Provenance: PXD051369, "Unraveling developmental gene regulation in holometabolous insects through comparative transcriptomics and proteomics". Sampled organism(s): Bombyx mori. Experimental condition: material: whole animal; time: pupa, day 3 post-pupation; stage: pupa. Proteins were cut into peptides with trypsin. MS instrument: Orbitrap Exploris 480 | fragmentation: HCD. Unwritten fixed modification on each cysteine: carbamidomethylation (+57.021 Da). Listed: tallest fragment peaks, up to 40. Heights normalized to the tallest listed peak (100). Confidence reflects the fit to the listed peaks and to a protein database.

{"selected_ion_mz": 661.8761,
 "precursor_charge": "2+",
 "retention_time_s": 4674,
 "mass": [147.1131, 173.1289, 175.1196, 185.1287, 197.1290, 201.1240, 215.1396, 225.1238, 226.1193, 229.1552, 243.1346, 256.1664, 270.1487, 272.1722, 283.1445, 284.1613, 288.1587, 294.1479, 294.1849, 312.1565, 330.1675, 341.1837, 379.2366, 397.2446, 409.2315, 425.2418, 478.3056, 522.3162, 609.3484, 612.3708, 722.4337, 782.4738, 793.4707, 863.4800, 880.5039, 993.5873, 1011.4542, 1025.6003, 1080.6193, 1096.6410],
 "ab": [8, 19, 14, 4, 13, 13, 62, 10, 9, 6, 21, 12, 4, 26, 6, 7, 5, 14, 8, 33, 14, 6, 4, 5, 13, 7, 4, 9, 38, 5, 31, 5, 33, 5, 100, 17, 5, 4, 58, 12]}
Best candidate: EISISAISLHPR
Match probability: 99%
Modified residues: none | Molecular formula: C58H99N17O18 | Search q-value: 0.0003 | Protein's organism: Bombyx mori | Precursor neutral mass: 1321.738 Da
Peaks accounted for: 880.5039: y8, 215.1396: a2, 1080.6193: y10, 609.3484: y5, 793.4707: y7, 312.1565: b3-H2O, 722.4337: y6, 272.1722: y2, 243.1346: b2, 173.1289: internal-IS-CO, 993.5873: y9, 330.1675: b3, 175.1196: y1, 409.2315: y3, 201.1240: internal-IS, 225.1238: b2-H2O, 522.3162: y4, 425.2418: b4-H2O, 288.1587: internal-SIS, 863.4800: y8-NH3, 185.1287: internal-AI